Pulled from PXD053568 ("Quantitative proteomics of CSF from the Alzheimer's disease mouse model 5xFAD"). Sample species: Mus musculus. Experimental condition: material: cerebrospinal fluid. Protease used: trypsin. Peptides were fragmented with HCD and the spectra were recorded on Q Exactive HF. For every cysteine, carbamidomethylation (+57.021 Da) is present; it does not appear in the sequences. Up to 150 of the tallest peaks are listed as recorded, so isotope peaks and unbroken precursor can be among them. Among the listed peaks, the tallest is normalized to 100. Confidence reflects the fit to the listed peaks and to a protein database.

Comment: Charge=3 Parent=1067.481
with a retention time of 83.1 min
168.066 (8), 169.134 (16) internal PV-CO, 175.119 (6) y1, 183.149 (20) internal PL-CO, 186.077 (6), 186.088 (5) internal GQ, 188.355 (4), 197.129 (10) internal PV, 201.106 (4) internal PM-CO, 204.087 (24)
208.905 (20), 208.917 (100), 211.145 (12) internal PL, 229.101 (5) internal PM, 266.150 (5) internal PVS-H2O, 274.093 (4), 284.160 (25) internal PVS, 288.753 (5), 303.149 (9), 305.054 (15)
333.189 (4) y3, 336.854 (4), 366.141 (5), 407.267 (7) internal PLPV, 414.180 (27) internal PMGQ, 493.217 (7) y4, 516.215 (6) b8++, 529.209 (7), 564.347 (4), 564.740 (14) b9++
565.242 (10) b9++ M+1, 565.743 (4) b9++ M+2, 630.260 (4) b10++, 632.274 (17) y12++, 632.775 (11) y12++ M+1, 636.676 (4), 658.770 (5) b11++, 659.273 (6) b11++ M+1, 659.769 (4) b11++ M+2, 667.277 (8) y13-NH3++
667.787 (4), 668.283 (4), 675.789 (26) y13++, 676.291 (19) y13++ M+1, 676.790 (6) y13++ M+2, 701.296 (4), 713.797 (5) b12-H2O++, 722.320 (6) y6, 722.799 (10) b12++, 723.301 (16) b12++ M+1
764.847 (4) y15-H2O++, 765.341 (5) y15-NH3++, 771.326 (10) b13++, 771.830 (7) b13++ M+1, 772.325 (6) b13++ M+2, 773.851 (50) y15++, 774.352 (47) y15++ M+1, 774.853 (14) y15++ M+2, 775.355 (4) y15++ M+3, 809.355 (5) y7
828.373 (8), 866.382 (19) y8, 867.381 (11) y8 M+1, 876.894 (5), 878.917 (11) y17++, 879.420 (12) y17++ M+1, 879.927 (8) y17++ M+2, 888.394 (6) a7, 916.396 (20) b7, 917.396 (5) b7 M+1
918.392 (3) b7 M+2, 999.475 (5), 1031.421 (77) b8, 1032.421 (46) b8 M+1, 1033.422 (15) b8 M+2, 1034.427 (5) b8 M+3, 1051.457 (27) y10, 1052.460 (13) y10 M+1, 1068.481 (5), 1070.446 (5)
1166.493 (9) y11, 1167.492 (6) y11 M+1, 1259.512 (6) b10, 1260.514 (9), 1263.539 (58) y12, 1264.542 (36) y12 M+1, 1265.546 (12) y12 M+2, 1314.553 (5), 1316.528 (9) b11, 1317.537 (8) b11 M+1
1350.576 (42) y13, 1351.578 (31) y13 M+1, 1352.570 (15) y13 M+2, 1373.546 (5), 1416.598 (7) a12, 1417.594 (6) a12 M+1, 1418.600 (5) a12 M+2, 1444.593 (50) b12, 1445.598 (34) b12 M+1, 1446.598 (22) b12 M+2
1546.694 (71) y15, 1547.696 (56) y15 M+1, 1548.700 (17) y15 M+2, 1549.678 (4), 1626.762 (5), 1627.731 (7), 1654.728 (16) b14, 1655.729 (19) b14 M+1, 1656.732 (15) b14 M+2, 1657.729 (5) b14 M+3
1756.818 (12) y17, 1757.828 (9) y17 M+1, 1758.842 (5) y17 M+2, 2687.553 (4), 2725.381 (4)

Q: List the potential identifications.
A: RGPCWCVDPMGQPLPVSPDGQGSTQCSAR (firm)

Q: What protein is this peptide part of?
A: Insulin-like growth factor-binding protein 6 (Igfbp6, P47880), residues 207 to 235.

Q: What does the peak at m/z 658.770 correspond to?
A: m/z 658.770: b11++, the first 11 residues (RGPCWCVDPMG), charge 2+.

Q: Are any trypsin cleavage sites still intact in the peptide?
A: 1 left uncut: after R1.

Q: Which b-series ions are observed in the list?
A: b7, b8, b9, b10, b11, b12, b13 and b14.